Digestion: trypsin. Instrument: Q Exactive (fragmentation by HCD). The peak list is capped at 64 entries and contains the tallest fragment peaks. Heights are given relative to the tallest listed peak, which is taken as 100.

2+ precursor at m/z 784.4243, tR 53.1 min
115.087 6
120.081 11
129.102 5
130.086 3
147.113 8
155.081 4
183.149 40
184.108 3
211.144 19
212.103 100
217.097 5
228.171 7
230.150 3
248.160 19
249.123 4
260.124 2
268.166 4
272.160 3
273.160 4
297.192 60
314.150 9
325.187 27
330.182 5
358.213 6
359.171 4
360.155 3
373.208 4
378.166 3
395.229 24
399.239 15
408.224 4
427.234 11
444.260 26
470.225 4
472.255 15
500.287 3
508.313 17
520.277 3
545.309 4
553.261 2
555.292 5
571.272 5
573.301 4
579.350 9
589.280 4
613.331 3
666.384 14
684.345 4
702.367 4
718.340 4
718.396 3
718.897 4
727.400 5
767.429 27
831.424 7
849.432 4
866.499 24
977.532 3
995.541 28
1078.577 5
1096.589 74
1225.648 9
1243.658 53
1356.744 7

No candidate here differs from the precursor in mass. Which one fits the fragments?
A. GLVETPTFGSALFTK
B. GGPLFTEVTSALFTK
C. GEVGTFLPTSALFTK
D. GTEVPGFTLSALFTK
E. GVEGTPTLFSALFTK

Candidate B, GGPLFTEVTSALFTK.

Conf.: 0.99
Interpreted peaks: immonium F = 120.081 | y1-H2O = 129.102 | y1-NH3 = 130.086 | y1 = 147.113 | int GP = 155.081 | int PL-CO = 183.149 | a3 = 184.108 | int PL = 211.144 | b3 = 212.103 | y2-H2O = 230.150 | y2 = 248.160 | int FT = 249.123 | int TSA = 260.124 | int GPL = 268.166 | int SAL = 272.160 | a4 = 297.192 | b4 = 325.187 | int PLF = 358.213 | int FTE-H2O = 360.155 | int TSAL = 373.208 | int FTE = 378.166 | y3 = 395.229 | a5 = 444.260 | b5 = 472.255 | y4 = 508.313 | a6 = 545.309 | b6-H2O = 555.292 | b6 = 573.301 | y5 = 579.350 | y11-H2O++ = 613.331 | y6 = 666.384 | y13-H2O++ = 718.396 | y13-H2O++ M+1 = 718.897 | y13++ = 727.400 | y7 = 767.429 | y8 = 866.499 | y9-H2O = 977.532 | y9 = 995.541 | y10-H2O = 1078.577 | y10 = 1096.589 | y11-H2O = 1225.648 | y11 = 1243.658 | y12 = 1356.744